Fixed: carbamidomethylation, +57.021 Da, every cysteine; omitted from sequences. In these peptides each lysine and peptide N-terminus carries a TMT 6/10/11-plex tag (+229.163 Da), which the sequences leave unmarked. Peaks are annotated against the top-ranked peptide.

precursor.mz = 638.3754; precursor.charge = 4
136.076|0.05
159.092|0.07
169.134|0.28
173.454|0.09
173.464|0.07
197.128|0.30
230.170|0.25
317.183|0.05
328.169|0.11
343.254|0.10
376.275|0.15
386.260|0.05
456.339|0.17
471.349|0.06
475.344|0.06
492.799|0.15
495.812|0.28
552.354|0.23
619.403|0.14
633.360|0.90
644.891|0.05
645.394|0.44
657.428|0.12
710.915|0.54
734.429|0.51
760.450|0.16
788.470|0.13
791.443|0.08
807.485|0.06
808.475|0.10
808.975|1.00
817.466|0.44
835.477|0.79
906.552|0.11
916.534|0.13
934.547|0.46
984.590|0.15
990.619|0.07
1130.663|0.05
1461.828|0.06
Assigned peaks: imm Y 136.076, imm W 159.092, internal VP-CO 169.134, internal VP 197.128, cleaved tag 230.170, y3++ 317.183, internal PVM 328.169, b1 343.254, y1 376.275, b2 456.339, internal LK 471.349, y4++ 495.812, y5++ 552.354, b3 619.403, y3 633.360, y6++ 645.394, internal WLK 657.428, y7++ 710.915, b4 734.429, y8++ 760.450, internal MWLK 788.470, a5 807.485, y9++ 808.975, b5-H2O 817.466, b5 835.477, a6 906.552, b6-H2O 916.534, b6 934.547, internal PVMWLK 984.590, y4 990.619, b8 1130.663
Best hit: ILYDTVPVMWLKPCK - 0.99
Modified residues: only the fixed ones; Chemical formula: C112[13C]12H199N22[15N]3O27S2; Calculated mass: 2549.4722 Da; Matched intensity: 92%; Bond coverage: 13 of 14; From protein: Dynein axonemal heavy chain 7 (DNAH7, Q8WXX0); Measured neutral mass: 2549.472 Da

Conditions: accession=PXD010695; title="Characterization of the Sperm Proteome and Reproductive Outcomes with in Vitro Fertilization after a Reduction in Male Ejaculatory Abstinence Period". The sample comes from Homo sapiens. Conditions of this sample: material: sperm from semen; clinical group: normal. The protease used was trypsin. For these measurements the instrument was Orbitrap Fusion and fragmentation was done by HCD.